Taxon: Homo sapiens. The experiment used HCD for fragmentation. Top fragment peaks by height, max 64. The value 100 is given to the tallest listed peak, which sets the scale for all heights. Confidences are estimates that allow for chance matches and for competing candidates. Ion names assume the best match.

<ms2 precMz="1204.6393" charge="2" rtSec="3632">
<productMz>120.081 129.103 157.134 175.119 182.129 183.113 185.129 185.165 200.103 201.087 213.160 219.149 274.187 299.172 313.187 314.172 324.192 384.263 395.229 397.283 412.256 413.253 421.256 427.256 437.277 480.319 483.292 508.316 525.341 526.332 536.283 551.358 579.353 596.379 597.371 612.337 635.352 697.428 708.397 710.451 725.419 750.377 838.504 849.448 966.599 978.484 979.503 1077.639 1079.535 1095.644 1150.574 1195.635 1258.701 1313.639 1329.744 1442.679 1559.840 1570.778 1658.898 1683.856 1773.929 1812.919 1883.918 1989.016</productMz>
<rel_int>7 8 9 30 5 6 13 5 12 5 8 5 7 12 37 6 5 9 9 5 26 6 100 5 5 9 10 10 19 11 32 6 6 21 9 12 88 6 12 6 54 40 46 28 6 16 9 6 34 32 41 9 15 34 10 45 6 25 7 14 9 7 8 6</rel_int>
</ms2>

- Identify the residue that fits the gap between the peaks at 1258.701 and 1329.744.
  Observed difference: 71.043. Matching residue: alanine (A). Residue mass: 71.037.

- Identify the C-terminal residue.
  Arginine (R)

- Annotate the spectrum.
  175.119 = y1+ +R, 274.187 = y2+ +V, 421.256 = y3+ +F, 536.283 = y4+ +D, 635.352 = y5+ +V, 750.377 = y6+ +D, 849.448 = y7+ +V, 978.484 = y8+ +E, 1079.535 = y9+ +T, 1150.574 = y10+ +A, 1313.639 = y11+ +Y, 1442.679 = y12+ +E, 1570.778 = y13+ +K, 1683.856 = y14+ +L, 185.129 = b2+ +IA, 313.187 = b3+ +Q, 412.256 = b4+ +V, 525.341 = b5+ +L, 596.379 = b6+ +A, 725.419 = b7+ +E, 838.504 = b8+ +L, 966.599 = b9+ +K, 1095.644 = b10+ +E, 1258.701 = b11+ +Y, 1329.744 = b12+ +A, 1559.840 = b14+ +TE, 1658.898 = b15+ +V, 1773.929 = b16+ +D, 395.229 = b4-NH3+, 508.316 = b5-NH3+, 579.353 = b6-NH3+, 708.397 = b7-NH3+, 1077.639 = b10-H2O+, 157.134 = a2+, 384.263 = a4+, 697.428 = a7+, 1195.635 = precursor-H2O++, 185.165 = int VL-CO, 200.103 = int AQ, 201.087 = int AE, 213.160 = int VL, 299.172 = int AQV, 314.172 = int LAE, 427.256 = int LAEL, 120.081 = F immonium

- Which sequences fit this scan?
  IAQVLAELKEYATEVDVDFVR
How sure: 99%